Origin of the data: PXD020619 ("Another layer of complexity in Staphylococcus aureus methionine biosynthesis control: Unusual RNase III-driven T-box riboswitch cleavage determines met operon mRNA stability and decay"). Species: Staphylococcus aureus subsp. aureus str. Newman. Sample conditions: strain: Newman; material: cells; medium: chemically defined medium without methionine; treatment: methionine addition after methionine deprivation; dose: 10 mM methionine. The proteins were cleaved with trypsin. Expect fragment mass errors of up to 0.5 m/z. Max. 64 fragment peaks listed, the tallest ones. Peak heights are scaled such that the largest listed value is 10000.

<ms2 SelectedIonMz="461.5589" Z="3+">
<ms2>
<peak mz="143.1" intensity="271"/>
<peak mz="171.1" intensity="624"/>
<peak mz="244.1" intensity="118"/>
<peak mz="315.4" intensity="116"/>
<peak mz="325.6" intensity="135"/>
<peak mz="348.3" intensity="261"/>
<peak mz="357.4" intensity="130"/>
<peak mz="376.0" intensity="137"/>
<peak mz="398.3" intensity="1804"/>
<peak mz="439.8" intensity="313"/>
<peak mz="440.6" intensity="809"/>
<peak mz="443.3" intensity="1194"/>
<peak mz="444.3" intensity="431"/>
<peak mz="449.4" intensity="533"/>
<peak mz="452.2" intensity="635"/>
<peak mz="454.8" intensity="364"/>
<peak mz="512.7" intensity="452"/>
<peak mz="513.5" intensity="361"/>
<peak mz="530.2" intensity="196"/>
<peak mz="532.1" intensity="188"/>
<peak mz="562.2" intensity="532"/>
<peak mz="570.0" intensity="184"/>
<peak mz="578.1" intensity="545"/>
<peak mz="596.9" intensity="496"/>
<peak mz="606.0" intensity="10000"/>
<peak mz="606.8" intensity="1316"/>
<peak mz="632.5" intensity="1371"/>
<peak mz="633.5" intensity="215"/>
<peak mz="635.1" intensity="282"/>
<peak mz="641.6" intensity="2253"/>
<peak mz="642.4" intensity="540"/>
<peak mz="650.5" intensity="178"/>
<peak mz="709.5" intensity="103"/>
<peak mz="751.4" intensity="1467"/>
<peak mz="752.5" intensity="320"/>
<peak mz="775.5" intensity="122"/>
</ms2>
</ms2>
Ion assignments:
- b(6) 2+, 398.3
- b(7) 2+, 454.8
- b(5), 632.5
- b(5) isotope, 633.5
- y(10) 2+, 635.1
- y(6), 751.4
- y(6) isotope, 752.5
Peptide matches:
- NEQM(ox)IYIVNDK (0.90)
Modifications: oxidation on M4 | Molecular formula: C59H95N15O21S | Monoisotopic mass: 1381.6548 Da | Mass error: +0.1 ppm | Backbone bonds with an ion: 4 of 10 | From protein: Phi Mu50B-like protein (NWMN_1020, A0A0H3KDP5) | Organism: Staphylococcus aureus | Order not shown by the fragments: E2-I5, V8-K11